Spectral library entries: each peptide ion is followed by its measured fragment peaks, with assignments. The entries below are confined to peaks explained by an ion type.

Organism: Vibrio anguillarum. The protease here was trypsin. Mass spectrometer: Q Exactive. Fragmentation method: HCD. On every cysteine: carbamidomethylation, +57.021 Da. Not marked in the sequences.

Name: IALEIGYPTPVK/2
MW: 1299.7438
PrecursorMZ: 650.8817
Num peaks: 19
102.055 16 immonium E
129.102 67 y1-18
130.086 24 y1-17
136.076 35 immonium Y
147.113 48 y1
157.134 64 a2
185.129 100 b2
246.181 21 y2
298.212 20 b3
314.171 20 int ALE
343.234 51 y3
399.261 8 a4
427.256 15 b4
523.324 8 y5-18
541.335 29 y5
704.401 9 y6
761.420 30 y7
874.503 22 y8
1003.547 12 y9
ID confidence: secure, 99%

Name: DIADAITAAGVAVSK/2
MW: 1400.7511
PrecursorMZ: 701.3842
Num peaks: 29
101.108 2 immonium K
129.067 1 int AG
129.102 22 y1-18
130.087 5 y1-17
143.118 3 int VA-28
147.113 9 y1
157.098 3 int GV
157.134 6 int IA-28
159.077 5 int AD-28
171.113 2 int VA
185.129 5 int IA
187.072 8 int AD
201.124 100 a2
216.135 2 y2-18
228.135 6 int AGV
229.118 34 b2
234.145 20 y2
258.109 9 int ADA
299.172 7 int AAGV
300.156 11 b3
333.214 5 y3
343.200 1 y8-17^2
404.251 6 y4
415.182 8 b4
486.220 6 b5
560.341 2 y6
631.379 4 y7
803.459 8 y9
916.546 2 y10
ID confidence: secure, 99%

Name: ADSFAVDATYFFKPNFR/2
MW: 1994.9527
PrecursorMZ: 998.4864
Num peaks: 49
143.118 9 int AV-28
159.076 9 a2
171.113 10 int AV
175.119 22 y1
187.072 31 b2
191.118 7 int FA-28
203.066 7 int DS
207.113 39 int SF-28
212.103 10 int PN
219.113 18 int FA
235.108 36 int SF
237.124 8 int TY-28
256.093 32 b3-18
265.118 7 int TY
270.109 8 int DAT-18
274.104 47 b3
276.171 11 int FK
283.145 6 int YF-28
286.140 13 int AVD
288.119 7 int DAT
288.135 12 int SFA-18
306.145 37 int SFA
311.139 6 int YF
322.188 8 y2
332.125 21 int DSF-18
350.135 15 int DSF
359.172 12 int PNF
393.177 12 a4
403.162 30 b4-18
412.187 6 int TYF
419.205 7 y3-17
421.172 30 b4
464.214 11 a5
474.200 19 b5-18
492.210 29 b5
516.257 16 y4-17
533.284 100 y4
591.280 6 b6
661.379 29 y5
808.448 27 y6
955.517 26 y7
1118.580 24 y8
1219.627 22 y9
1290.664 29 y10
1388.677 6 y11-17
1405.692 44 y11
1504.760 16 y12
1505.764 16 y12 iso1
1575.799 9 y13
ID confidence: secure, 99%

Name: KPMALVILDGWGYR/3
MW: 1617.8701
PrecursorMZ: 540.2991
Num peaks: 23
112.087 11 immonium R-17
136.076 88 immonium Y
158.092 42 y1-17
159.092 100 immonium W
175.119 90 y1
185.165 17 int LV-28
193.097 12 int GY-28
201.105 12 int PM-28
201.124 22 int LD-28
213.160 14 int LV
221.092 13 int GY
226.154 13 b2
229.101 23 int PM
229.119 17 int LD
300.138 39 int PMA
316.169 13 int MAL
395.204 86 y3
413.222 13 int PMAL
638.306 74 y5
640.385 93 b6
753.333 46 y6
753.469 51 b7
866.416 21 y7
ID confidence: secure, 99%